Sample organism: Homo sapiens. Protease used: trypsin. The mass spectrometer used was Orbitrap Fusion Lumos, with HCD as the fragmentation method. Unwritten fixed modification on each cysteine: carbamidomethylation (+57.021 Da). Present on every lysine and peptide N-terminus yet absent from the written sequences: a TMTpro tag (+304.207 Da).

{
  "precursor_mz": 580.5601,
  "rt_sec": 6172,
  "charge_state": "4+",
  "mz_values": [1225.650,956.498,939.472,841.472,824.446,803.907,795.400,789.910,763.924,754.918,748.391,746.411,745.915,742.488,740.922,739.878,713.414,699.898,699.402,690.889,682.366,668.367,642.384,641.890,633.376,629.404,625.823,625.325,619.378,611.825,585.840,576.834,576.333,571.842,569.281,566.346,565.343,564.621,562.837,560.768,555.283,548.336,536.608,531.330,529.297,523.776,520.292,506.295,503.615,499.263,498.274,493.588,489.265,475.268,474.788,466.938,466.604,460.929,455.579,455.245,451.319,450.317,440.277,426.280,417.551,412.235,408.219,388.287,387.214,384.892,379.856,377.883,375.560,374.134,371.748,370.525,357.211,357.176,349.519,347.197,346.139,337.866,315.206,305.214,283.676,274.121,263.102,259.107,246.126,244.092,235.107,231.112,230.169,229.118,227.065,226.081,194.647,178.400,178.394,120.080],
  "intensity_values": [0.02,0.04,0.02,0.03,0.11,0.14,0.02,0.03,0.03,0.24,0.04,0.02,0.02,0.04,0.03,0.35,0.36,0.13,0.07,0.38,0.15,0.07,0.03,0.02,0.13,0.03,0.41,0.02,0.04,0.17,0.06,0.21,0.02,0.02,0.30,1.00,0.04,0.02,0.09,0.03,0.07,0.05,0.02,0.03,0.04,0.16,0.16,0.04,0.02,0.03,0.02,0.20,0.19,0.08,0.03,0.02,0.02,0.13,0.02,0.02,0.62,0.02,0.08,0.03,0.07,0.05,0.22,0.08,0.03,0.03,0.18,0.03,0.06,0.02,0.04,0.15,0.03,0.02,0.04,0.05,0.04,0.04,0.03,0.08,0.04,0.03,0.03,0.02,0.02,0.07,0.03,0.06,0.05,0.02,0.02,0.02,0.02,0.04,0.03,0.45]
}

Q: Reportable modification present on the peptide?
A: Reportable modification: yes; phosphorylation on S3.

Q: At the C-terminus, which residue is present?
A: Lysine [K].

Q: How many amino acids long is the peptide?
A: 13 amino acid residues.

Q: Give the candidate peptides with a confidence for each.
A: RVS(+79.97)LHCLLDQFDK
Confidence: 99%
Alternatives: none found

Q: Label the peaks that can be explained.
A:
  120.08 imm. F
  229.12 internal LD
  235.11 internal FD-CO
  244.09 internal DQ
  246.13 internal CL-CO
  263.10 internal FD
  274.12 internal CL
  283.68 y2(2+)
  305.21 cleaved tag
  315.21 b3-H3PO4(2+)
  357.18 internal LDQ
  357.21 y3(2+)
  371.75 b4-H3PO4(2+)
  379.86 b6(3+)
  412.24 y4-H2O(2+)
  417.55 b7(3+)
  440.28 b5-H3PO4(2+)
  451.32 y1
  455.25 b8(3+)
  455.58 b8(3+) isotope
  489.27 b5(2+)
  493.59 b9(3+)
  520.29 b6-H3PO4(2+)
  548.34 y2-H2O
  560.77 b6-NH3(2+)
  566.35 y2
  569.28 b6(2+)
  576.83 b7-H3PO4(2+)
  625.82 b7(2+)
  629.40 b3-H3PO4
  633.38 b8-H3PO4(2+)
  682.37 b8(2+)
  690.89 b9-H3PO4(2+)
  713.41 y3
  739.88 b9(2+)
  742.49 b4-H3PO4
  754.92 b10-H3PO4(2+)
  795.40 b10-NH3(2+)
  803.91 b10(2+)
  824.45 y4-NH3
  841.47 y4
  939.47 y5-NH3
  956.50 y5

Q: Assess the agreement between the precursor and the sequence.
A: From the calculated m/z, 580.5599, an error of +0.4 ppm follows.

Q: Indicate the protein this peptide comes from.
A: Protein DENND6A (DENND6A, Q8IWF6), residues 125 to 137.

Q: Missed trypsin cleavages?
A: The sequence shows 1: after R1.